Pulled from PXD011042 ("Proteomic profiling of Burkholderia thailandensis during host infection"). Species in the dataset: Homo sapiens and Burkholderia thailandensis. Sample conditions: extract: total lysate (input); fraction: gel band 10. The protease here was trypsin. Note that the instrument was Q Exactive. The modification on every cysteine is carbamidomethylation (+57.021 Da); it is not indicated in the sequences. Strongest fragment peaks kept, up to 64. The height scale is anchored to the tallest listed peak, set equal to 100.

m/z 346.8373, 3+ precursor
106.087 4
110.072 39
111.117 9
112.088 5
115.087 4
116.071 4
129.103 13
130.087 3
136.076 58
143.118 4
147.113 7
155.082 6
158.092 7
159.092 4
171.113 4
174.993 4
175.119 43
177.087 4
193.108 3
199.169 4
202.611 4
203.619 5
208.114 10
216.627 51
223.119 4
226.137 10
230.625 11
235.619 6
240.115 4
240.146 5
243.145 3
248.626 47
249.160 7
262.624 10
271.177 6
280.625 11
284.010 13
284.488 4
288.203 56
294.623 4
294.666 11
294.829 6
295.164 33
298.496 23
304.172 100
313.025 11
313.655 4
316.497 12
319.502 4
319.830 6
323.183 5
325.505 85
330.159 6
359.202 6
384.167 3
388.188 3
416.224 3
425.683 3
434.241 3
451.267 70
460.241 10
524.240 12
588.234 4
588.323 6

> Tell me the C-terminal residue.
R, arginine.

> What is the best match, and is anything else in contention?
M(ox)RM(ox)HYIR
Estimated confidence: almost certain

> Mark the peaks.
imm H (110.072) | imm R-NH3 (112.088) | imm Y (136.076) | y1-NH3 (158.092) | y1 (175.119) | y3 2+ (226.137) | b2-CH4SO (240.146) | y2-NH3 (271.177) | y2 (288.203) | b4 2+ (294.623) | y4 2+ (294.666) | precursor-CH4SO 3+ (325.505) | y3-NH3 (434.241) | y3 (451.267) | b4-CH4SO (524.240) | b4 (588.234) | y4 (588.323)

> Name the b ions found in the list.
b4.